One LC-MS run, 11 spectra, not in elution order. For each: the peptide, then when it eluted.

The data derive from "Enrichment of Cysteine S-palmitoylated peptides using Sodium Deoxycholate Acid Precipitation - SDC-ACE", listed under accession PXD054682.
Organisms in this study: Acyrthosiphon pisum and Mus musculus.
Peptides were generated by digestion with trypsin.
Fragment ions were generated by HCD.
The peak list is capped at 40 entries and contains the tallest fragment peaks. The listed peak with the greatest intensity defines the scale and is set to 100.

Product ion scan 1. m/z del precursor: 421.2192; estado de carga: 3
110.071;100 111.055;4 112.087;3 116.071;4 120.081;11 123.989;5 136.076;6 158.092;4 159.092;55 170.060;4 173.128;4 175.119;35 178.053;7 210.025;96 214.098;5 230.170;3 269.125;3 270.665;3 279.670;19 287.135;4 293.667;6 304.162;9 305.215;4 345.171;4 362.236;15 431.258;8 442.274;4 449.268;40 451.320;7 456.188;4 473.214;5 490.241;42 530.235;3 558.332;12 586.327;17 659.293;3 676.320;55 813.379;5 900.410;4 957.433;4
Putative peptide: [+304.2071]-GSHWWER, secure, 99%
Assigned peaks:
110.071;100 [H immonium] 111.055;4 [n/a] 112.087;3 [R-17 immonium] 116.071;4 [n/a] 120.081;11 [n/a] 123.989;5 [n/a] 136.076;6 [n/a] 158.092;4 [y1-17] 159.092;55 [W immonium] 170.060;4 [n/a] 173.128;4 [n/a] 175.119;35 [y1] 178.053;7 [n/a] 210.025;96 [n/a] 214.098;5 [n/a] 230.170;3 [n/a] 269.125;3 [n/a] 270.665;3 [n/a] 279.670;19 [n/a] 287.135;4 [y2-17] 293.667;6 [b3^2+] 304.162;9 [y2] 305.215;4 [whole tag] 345.171;4 [n/a] 362.236;15 [b1] 431.258;8 [b2-18] 442.274;4 [n/a] 449.268;40 [b2] 451.320;7 [n/a] 456.188;4 [n/a] 473.214;5 [y3-17] 490.241;42 [y3] 530.235;3 [n/a] 558.332;12 [a3] 586.327;17 [b3] 659.293;3 [y4-17] 676.320;55 [y4] 813.379;5 [y5] 900.410;4 [y6] 957.433;4 [n/a]
tR = 50.7 min

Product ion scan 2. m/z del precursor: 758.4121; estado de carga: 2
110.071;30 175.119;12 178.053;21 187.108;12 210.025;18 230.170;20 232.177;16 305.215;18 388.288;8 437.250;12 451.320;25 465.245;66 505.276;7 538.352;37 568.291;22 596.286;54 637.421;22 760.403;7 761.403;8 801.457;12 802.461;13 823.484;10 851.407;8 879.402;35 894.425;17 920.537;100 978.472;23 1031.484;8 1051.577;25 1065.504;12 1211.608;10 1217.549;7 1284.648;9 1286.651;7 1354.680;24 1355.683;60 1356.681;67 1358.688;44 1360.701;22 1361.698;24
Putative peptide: [+304.2071]-C[+57.0215]MPGEVSK[+304.2071], secure, 99%
Assigned peaks:
110.071;30 [n/a] 175.119;12 [n/a] 178.053;21 [n/a] 187.108;12 [int VS] 210.025;18 [n/a] 230.170;20 [n/a] 232.177;16 [n/a] 305.215;18 [whole tag] 388.288;8 [n/a] 437.250;12 [a1] 451.320;25 [y1] 465.245;66 [b1] 505.276;7 [n/a] 538.352;37 [y2] 568.291;22 [a2] 596.286;54 [b2] 637.421;22 [y3] 760.403;7 [n/a] 761.403;8 [n/a] 801.457;12 [n/a] 802.461;13 [n/a] 823.484;10 [y5] 851.407;8 [a5] 879.402;35 [b5] 894.425;17 [n/a] 920.537;100 [y6] 978.472;23 [b6] 1031.484;8 [n/a] 1051.577;25 [y7] 1065.504;12 [b7] 1211.608;10 [n/a] 1217.549;7 [n/a] 1284.648;9 [n/a] 1286.651;7 [n/a] 1354.680;24 [n/a] 1355.683;60 [n/a] 1356.681;67 [n/a] 1358.688;44 [n/a] 1360.701;22 [n/a] 1361.698;24 [n/a]
tR = 55.4 min

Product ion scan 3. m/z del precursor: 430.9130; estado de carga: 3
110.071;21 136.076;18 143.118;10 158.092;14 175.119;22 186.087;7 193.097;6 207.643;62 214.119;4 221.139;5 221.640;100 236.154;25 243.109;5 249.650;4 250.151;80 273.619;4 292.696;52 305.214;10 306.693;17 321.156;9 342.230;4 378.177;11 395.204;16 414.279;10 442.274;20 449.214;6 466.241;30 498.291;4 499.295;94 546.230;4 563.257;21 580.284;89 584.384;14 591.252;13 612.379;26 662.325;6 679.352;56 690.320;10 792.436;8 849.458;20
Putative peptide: [+304.2071]-HGLVNAGYR, secure, 99%
Assigned peaks:
110.071;21 [H immonium] 136.076;18 [Y immonium] 143.118;10 [n/a] 158.092;14 [y1-17] 175.119;22 [y1] 186.087;7 [int NA] 193.097;6 [n/a] 207.643;62 [n/a] 214.119;4 [int VN] 221.139;5 [n/a] 221.640;100 [b1^2+] 236.154;25 [n/a] 243.109;5 [int NAG] 249.650;4 [n/a] 250.151;80 [b2^2+] 273.619;4 [n/a] 292.696;52 [n/a] 305.214;10 [whole tag] 306.693;17 [b3^2+] 321.156;9 [y2-17] 342.230;4 [n/a] 378.177;11 [y3-17] 395.204;16 [y3] 414.279;10 [a1] 442.274;20 [b1] 449.214;6 [y4-17] 466.241;30 [y4] 498.291;4 [n/a] 499.295;94 [b2] 546.230;4 [n/a] 563.257;21 [y5-17] 580.284;89 [y5] 584.384;14 [a3] 591.252;13 [n/a] 612.379;26 [b3] 662.325;6 [y6-17] 679.352;56 [y6] 690.320;10 [n/a] 792.436;8 [y7] 849.458;20 [y8]
tR = 40.5 min

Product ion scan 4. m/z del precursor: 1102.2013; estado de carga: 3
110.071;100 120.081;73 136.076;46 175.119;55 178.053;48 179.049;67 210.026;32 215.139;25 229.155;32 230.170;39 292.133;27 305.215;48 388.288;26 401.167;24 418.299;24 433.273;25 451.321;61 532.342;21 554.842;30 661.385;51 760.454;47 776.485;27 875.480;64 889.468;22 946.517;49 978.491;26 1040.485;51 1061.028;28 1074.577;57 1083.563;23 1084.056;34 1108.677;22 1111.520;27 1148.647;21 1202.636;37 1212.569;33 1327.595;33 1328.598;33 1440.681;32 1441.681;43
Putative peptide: [+304.2071]-QVEVDAQQC[+57.0215]M[+15.9949]LEILDTAGTEQFTAMR, secure, 99%
Assigned peaks:
110.071;100 [n/a] 120.081;73 [F immonium] 136.076;46 [n/a] 175.119;55 [y1] 178.053;48 [n/a] 179.049;67 [n/a] 210.026;32 [n/a] 215.139;25 [n/a] 229.155;32 [n/a] 230.170;39 [n/a] 292.133;27 [n/a] 305.215;48 [whole tag] 388.288;26 [n/a] 401.167;24 [n/a] 418.299;24 [n/a] 433.273;25 [b1] 451.321;61 [n/a] 532.342;21 [b2] 554.842;30 [n/a] 661.385;51 [b3] 760.454;47 [b4] 776.485;27 [n/a] 875.480;64 [b5] 889.468;22 [n/a] 946.517;49 [b6] 978.491;26 [n/a] 1040.485;51 [y9] 1061.028;28 [n/a] 1074.577;57 [b7] 1083.563;23 [n/a] 1084.056;34 [n/a] 1108.677;22 [n/a] 1111.520;27 [y10] 1148.647;21 [n/a] 1202.636;37 [b8] 1212.569;33 [y11] 1327.595;33 [y12] 1328.598;33 [y12 isotope] 1440.681;32 [y13] 1441.681;43 [y13 isotope]
tR = 86.3 min

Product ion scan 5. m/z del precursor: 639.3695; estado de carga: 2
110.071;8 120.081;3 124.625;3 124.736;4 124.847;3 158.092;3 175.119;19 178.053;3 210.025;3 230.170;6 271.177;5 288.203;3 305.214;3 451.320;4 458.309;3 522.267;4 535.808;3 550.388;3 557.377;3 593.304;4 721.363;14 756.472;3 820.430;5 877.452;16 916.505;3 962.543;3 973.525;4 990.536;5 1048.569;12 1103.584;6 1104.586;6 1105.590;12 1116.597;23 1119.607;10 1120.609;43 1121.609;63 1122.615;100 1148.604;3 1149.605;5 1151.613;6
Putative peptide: [+304.2071]-GC[+57.0215]AQVGILR, secure, 99%
Assigned peaks:
110.071;8 [n/a] 120.081;3 [n/a] 124.625;3 [n/a] 124.736;4 [n/a] 124.847;3 [n/a] 158.092;3 [y1-17] 175.119;19 [y1] 178.053;3 [n/a] 210.025;3 [n/a] 230.170;6 [n/a] 271.177;5 [y2-17] 288.203;3 [y2] 305.214;3 [whole tag] 451.320;4 [n/a] 458.309;3 [y4] 522.267;4 [b2] 535.808;3 [n/a] 550.388;3 [n/a] 557.377;3 [y5] 593.304;4 [b3] 721.363;14 [b4] 756.472;3 [y7] 820.430;5 [b5] 877.452;16 [b6] 916.505;3 [y8] 962.543;3 [a7] 973.525;4 [n/a] 990.536;5 [b7] 1048.569;12 [n/a] 1103.584;6 [n/a] 1104.586;6 [n/a] 1105.590;12 [n/a] 1116.597;23 [n/a] 1119.607;10 [n/a] 1120.609;43 [n/a] 1121.609;63 [n/a] 1122.615;100 [n/a] 1148.604;3 [n/a] 1149.605;5 [n/a] 1151.613;6 [n/a]
tR = 56.8 min

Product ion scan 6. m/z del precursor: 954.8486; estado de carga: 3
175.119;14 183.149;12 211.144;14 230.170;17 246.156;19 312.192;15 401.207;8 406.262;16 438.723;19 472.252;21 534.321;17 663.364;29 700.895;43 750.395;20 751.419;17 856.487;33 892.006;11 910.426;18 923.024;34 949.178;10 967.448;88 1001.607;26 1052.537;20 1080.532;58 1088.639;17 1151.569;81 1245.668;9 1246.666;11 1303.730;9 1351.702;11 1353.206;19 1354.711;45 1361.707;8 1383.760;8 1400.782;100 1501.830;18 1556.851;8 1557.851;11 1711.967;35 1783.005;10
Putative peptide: [+304.2071]-TQESC[+57.0215]GIAPLTPSQSPK[+304.2071]PEAR, secure, 99%
Assigned peaks:
175.119;14 [y1] 183.149;12 [int PL-28] 211.144;14 [int PL] 230.170;17 [n/a] 246.156;19 [y2] 312.192;15 [int PLT] 401.207;8 [n/a] 406.262;16 [b1] 438.723;19 [n/a] 472.252;21 [y4] 534.321;17 [b2] 663.364;29 [b3] 700.895;43 [y10^2+] 750.395;20 [b4] 751.419;17 [y11^2+] 856.487;33 [y13^2+] 892.006;11 [y14^2+] 910.426;18 [b5] 923.024;34 [n/a] 949.178;10 [precursor-17^3+] 967.448;88 [b6] 1001.607;26 [y6] 1052.537;20 [a7] 1080.532;58 [b7] 1088.639;17 [y7] 1151.569;81 [b8] 1245.668;9 [n/a] 1246.666;11 [n/a] 1303.730;9 [y9] 1351.702;11 [n/a] 1353.206;19 [n/a] 1354.711;45 [n/a] 1361.707;8 [b10] 1383.760;8 [y10-17] 1400.782;100 [y10] 1501.830;18 [y11] 1556.851;8 [n/a] 1557.851;11 [n/a] 1711.967;35 [y13] 1783.005;10 [y14]
tR = 59.7 min

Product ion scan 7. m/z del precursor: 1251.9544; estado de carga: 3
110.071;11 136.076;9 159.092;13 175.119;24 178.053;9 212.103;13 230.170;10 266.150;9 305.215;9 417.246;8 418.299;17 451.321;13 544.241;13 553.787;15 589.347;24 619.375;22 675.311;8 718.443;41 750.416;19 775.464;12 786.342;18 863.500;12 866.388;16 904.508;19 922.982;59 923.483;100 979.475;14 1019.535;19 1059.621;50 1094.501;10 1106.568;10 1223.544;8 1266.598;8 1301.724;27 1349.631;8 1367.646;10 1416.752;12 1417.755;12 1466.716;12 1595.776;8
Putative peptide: [+304.2071]-ISNVGEDSC[+57.0215]TVQWEPPAYDGGQPVLGYILER, secure, 99%
Assigned peaks:
110.071;11 [n/a] 136.076;9 [Y immonium] 159.092;13 [W immonium] 175.119;24 [y1] 178.053;9 [n/a] 212.103;13 [n/a] 230.170;10 [n/a] 266.150;9 [int PPA] 305.215;9 [whole tag] 417.246;8 [y3] 418.299;17 [b1] 451.321;13 [n/a] 544.241;13 [int PPAYD] 553.787;15 [n/a] 589.347;24 [n/a] 619.375;22 [b3] 675.311;8 [n/a] 718.443;41 [b4] 750.416;19 [y6] 775.464;12 [b5] 786.342;18 [n/a] 863.500;12 [y7] 866.388;16 [n/a] 904.508;19 [b6] 922.982;59 [y17^2+] 923.483;100 [y17^2+ isotope] 979.475;14 [n/a] 1019.535;19 [b7] 1059.621;50 [y9] 1094.501;10 [n/a] 1106.568;10 [b8] 1223.544;8 [n/a] 1266.598;8 [b9] 1301.724;27 [y12] 1349.631;8 [b10-18] 1367.646;10 [b10] 1416.752;12 [y13] 1417.755;12 [y13 isotope] 1466.716;12 [b11] 1595.776;8 [n/a]
tR = 90.2 min

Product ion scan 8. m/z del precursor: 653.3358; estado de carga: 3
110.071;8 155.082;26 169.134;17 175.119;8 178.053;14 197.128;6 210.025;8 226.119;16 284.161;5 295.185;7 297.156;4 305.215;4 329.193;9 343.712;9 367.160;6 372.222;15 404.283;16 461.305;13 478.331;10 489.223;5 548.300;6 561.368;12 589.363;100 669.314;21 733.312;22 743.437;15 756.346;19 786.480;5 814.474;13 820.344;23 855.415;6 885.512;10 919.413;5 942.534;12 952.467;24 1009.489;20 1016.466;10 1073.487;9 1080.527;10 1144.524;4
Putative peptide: [+304.2071]-VGQPGAAGPVSPM[+15.9949]C[+57.0215]PGR, secure, 99%
Assigned peaks:
110.071;8 [n/a] 155.082;26 [int PG] 169.134;17 [int PV-28] 175.119;8 [y1] 178.053;14 [n/a] 197.128;6 [int PV] 210.025;8 [n/a] 226.119;16 [int QP] 284.161;5 [int PVS] 295.185;7 [n/a] 297.156;4 [int PGAA] 305.215;4 [whole tag] 329.193;9 [y3] 343.712;9 [n/a] 367.160;6 [y6^2+] 372.222;15 [n/a] 404.283;16 [b1] 461.305;13 [b2] 478.331;10 [n/a] 489.223;5 [y4] 548.300;6 [n/a] 561.368;12 [a3] 589.363;100 [b3] 669.314;21 [y6-64] 733.312;22 [y6] 743.437;15 [b5] 756.346;19 [y7-64] 786.480;5 [a6] 814.474;13 [b6] 820.344;23 [y7] 855.415;6 [y8-64] 885.512;10 [b7] 919.413;5 [y8] 942.534;12 [b8] 952.467;24 [y9-64] 1009.489;20 [y10-64] 1016.466;10 [y9] 1073.487;9 [y10] 1080.527;10 [y11-64] 1144.524;4 [y11]
tR = 51.7 min

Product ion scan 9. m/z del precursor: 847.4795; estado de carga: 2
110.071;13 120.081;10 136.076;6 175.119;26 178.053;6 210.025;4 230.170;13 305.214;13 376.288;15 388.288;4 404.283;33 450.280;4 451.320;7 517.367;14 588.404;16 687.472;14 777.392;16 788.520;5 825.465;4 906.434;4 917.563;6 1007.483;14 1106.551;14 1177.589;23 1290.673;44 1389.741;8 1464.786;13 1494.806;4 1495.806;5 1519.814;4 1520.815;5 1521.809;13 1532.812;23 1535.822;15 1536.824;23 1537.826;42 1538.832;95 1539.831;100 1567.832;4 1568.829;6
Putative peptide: [+304.2071]-VLAVTETC[+57.0215]LVER, secure, 99%
Assigned peaks:
110.071;13 [n/a] 120.081;10 [n/a] 136.076;6 [n/a] 175.119;26 [y1] 178.053;6 [n/a] 210.025;4 [n/a] 230.170;13 [n/a] 305.214;13 [whole tag] 376.288;15 [a1] 388.288;4 [n/a] 404.283;33 [b1] 450.280;4 [n/a] 451.320;7 [n/a] 517.367;14 [b2] 588.404;16 [b3] 687.472;14 [b4] 777.392;16 [y6] 788.520;5 [b5] 825.465;4 [n/a] 906.434;4 [y7] 917.563;6 [b6] 1007.483;14 [y8] 1106.551;14 [y9] 1177.589;23 [y10] 1290.673;44 [y11] 1389.741;8 [n/a] 1464.786;13 [n/a] 1494.806;4 [n/a] 1495.806;5 [n/a] 1519.814;4 [n/a] 1520.815;5 [n/a] 1521.809;13 [n/a] 1532.812;23 [n/a] 1535.822;15 [n/a] 1536.824;23 [n/a] 1537.826;42 [n/a] 1538.832;95 [n/a] 1539.831;100 [n/a] 1567.832;4 [n/a] 1568.829;6 [n/a]
tR = 77.8 min

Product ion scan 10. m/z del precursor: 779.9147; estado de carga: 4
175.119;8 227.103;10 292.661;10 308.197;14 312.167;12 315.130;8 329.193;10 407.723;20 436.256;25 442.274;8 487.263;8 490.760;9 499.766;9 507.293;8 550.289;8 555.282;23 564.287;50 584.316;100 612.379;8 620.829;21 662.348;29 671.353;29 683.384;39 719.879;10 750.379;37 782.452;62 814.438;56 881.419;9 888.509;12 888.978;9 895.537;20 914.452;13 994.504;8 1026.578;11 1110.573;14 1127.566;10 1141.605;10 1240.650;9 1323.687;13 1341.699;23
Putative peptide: [+304.2071]-HGLSDPSEITPPIQAQDMIVVPSAPGR, secure, 99%
Assigned peaks:
175.119;8 [y1] 227.103;10 [n/a] 292.661;10 [y6^2+] 308.197;14 [int PPI] 312.167;12 [y3-17] 315.130;8 [int AQD] 329.193;10 [y3] 407.723;20 [b5^2+] 436.256;25 [int PPIQ] 442.274;8 [b1] 487.263;8 [y5] 490.760;9 [b7-18^2+] 499.766;9 [b7^2+] 507.293;8 [int PPIQA] 550.289;8 [n/a] 555.282;23 [b8-18^2+] 564.287;50 [b8^2+] 584.316;100 [y6] 612.379;8 [b3] 620.829;21 [b9^2+] 662.348;29 [b10-18^2+] 671.353;29 [b10^2+] 683.384;39 [y7] 719.879;10 [b11^2+] 750.379;37 [n/a] 782.452;62 [y8] 814.438;56 [b5] 881.419;9 [n/a] 888.509;12 [n/a] 888.978;9 [b14^2+] 895.537;20 [y9] 914.452;13 [n/a] 994.504;8 [n/a] 1026.578;11 [y10] 1110.573;14 [n/a] 1127.566;10 [b8] 1141.605;10 [y11] 1240.650;9 [b9] 1323.687;13 [b10-18] 1341.699;23 [b10]
tR = 82.8 min

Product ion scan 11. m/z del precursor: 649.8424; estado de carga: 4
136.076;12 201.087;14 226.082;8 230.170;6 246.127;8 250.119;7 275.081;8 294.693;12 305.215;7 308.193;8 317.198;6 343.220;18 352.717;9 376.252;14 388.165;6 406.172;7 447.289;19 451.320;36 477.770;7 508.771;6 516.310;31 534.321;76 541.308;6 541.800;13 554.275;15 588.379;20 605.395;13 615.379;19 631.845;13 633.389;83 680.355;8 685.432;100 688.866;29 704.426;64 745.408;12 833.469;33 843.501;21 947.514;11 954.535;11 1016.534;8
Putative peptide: [+304.2071]-AASVAENC[+57.0215]INYQQGTPHK[+304.2071], secure, 99%
Assigned peaks:
136.076;12 [Y immonium] 201.087;14 [int AE] 226.082;8 [n/a] 230.170;6 [n/a] 246.127;8 [n/a] 250.119;7 [n/a] 275.081;8 [int NC[+57.0215]] 294.693;12 [y2^2+] 305.215;7 [whole tag] 308.193;8 [n/a] 317.198;6 [n/a] 343.220;18 [y3^2+] 352.717;9 [n/a] 376.252;14 [b1] 388.165;6 [int NC[+57.0215]I] 406.172;7 [int NYQ] 447.289;19 [b2] 451.320;36 [y1] 477.770;7 [y6-17^2+] 508.771;6 [n/a] 516.310;31 [b3-18] 534.321;76 [b3] 541.308;6 [y7-18^2+] 541.800;13 [y7-17^2+] 554.275;15 [n/a] 588.379;20 [y2] 605.395;13 [a4] 615.379;19 [b4-18] 631.845;13 [y8^2+] 633.389;83 [b4] 680.355;8 [y9-17^2+] 685.432;100 [y3] 688.866;29 [y9^2+] 704.426;64 [b5] 745.408;12 [y10^2+] 833.469;33 [b6] 843.501;21 [y5] 947.514;11 [b7] 954.535;11 [y6-17] 1016.534;8 [n/a]
tR = 56.7 min